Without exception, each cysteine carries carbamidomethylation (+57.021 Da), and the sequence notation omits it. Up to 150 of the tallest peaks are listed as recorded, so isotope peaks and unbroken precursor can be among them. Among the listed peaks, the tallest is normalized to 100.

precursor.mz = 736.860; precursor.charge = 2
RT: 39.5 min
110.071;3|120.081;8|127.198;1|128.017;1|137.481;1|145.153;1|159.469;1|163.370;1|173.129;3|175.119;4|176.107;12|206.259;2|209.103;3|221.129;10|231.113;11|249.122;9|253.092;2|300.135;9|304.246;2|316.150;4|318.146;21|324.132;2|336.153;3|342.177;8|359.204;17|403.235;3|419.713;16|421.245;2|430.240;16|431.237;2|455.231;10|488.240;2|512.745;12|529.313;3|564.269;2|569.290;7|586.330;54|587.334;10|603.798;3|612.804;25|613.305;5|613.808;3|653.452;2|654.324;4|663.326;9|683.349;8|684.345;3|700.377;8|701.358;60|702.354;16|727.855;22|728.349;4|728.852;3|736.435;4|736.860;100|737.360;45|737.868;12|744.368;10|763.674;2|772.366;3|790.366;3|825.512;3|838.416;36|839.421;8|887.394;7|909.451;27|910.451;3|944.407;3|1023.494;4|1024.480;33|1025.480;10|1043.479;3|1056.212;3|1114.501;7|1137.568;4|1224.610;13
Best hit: FTSIDAHN[Deamidated]GVAPSR
Probability: 0.99
PTMs: deamidation on N8; Chemical formula: C63H97N19O22; Calculated mass: 1471.7056 Da; Matched intensity: 88%; Protein match: Serine/threonine-protein kinase VRK1 (VRK1, Q99986); Organism: Homo sapiens; Measured neutral mass: 1471.705 Da; Residues whose order the peaks leave open: P12-S13
Fragment assignments:
- 175.119: y1
- 359.204: y3
- 430.240: y4
- 529.313: y5
- 586.330: y6
- 701.358: y7
- 838.416: y8
- 419.713: y8^2
- 909.451: y9
- 455.231: y9^2
- 1024.480: y10
- 512.745: y10^2
- 1137.568: y11
- 569.290: y11^2
- 1224.610: y12
- 612.804: y12^2
- 663.326: y13^2
- 249.122: b2
- 336.153: b3
- 564.269: b5
- 772.366: b7
- 887.394: b8
- 944.407: b9
- 1043.479: b10
- 1114.501: b11
- 342.177: y3-NH3
- 683.349: y7-H2O
- 603.798: y12-H2O^2
- 654.324: y13-H2O^2
- 231.113: b2-H2O
- 318.146: b3-H2O
- 431.237: b4-H2O
- 221.129: a2
- 744.368: a7
- 727.855: precursor-H2O^2
- 736.860: precursor^2
- 209.103: internal-AH
- 253.092: internal-HN[Deamidated]
- 316.150: internal-SID
- 324.132: internal-DAH
- 110.071: immonium H
- 120.081: immonium F
- 587.334: y6 iso1
- 613.305: y12^2 iso1
- 613.808: y12^2 iso2
- 737.360: precursor^2 iso1
- 737.868: precursor^2 iso2
- 839.421: y8 iso1
- 910.451: y9 iso1
- 1025.480: y10 iso1

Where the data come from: Organism(s): Homo sapiens. Fragment ions were generated by HCD.